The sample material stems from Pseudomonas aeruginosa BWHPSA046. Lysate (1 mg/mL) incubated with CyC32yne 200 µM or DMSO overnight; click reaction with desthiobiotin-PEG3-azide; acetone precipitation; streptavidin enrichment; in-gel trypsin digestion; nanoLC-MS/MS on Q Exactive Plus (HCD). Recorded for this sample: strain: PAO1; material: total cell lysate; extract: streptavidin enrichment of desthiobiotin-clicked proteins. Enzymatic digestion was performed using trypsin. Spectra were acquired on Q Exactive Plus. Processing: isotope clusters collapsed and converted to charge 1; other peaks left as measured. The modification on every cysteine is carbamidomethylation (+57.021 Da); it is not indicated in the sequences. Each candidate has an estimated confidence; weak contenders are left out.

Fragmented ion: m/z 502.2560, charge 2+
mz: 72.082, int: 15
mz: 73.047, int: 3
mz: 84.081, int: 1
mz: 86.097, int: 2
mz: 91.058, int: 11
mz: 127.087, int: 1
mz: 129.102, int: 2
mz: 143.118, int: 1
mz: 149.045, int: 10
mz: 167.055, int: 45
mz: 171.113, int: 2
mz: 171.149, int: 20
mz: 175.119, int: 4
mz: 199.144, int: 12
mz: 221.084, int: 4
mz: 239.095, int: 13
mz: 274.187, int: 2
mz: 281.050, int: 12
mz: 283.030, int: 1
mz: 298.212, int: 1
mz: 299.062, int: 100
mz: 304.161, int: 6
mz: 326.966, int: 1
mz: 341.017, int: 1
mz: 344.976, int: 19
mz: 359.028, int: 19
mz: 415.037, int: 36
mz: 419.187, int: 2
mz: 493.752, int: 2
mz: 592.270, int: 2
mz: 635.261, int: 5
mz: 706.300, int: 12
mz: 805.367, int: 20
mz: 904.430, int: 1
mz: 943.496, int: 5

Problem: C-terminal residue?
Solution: Arginine, i.e. R.

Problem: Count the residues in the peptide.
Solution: The peptide has 9 residues.

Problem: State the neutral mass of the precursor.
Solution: 1002.497 Da, calculated as (m/z − 1.00728) × 2.

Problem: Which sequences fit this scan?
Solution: VVVATDDER
Est. probability: 99%
Lower-ranked matches: none

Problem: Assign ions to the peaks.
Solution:
72.082  imm V
171.149  a2
175.119  y1
199.144  b2
298.212  b3
304.161  y2
419.187  y3
635.261  y5
706.300  y6
805.367  y7
904.430  y8